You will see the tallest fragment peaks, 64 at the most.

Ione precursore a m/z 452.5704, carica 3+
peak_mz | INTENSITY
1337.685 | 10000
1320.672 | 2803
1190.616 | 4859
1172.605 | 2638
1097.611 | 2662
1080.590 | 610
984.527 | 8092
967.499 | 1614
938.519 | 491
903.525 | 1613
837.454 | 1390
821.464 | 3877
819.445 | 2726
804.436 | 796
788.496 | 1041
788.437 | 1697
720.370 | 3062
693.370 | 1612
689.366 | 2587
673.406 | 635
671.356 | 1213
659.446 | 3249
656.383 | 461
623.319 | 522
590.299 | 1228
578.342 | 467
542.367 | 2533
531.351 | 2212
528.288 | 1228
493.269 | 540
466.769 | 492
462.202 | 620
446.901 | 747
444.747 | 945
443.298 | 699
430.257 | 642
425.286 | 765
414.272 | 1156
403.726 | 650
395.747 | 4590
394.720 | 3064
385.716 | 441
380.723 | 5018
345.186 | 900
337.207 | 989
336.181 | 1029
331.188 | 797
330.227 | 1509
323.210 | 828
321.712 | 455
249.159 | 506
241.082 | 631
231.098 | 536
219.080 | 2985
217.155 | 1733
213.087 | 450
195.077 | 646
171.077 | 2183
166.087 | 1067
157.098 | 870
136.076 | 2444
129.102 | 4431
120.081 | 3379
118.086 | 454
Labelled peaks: F immonium at 120.081; Y immonium at 136.076; y1+ at 166.087; a2+ at 231.098; b2-H2O+ at 241.082; internal-KDRQ at 528.288; y4+ at 578.342; y5+ at 693.370; y6-NH3+ at 804.436; y6+ at 821.464; y7-NH3+ at 967.499; y7+ at 984.527; y8-NH3+ at 1080.590; y8+ at 1097.611; b9-H2O+ at 1172.605; b9+ at 1190.616
Candidates:
1. EEIYKDRQKF 0.99
Error: +0.9 ppm | Matched intensity: 31% | Cleavages seen: 6 of 9 | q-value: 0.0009 | From protein: Flotillin-1 (FLOT1, O75955) | Order not fixed by the main ion series: R7-K9

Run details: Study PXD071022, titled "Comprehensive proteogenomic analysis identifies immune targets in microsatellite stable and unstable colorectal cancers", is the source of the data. Sample species: Homo sapiens. The analysis was done without digesting the sample with a protease. Instrument = Orbitrap Ascend.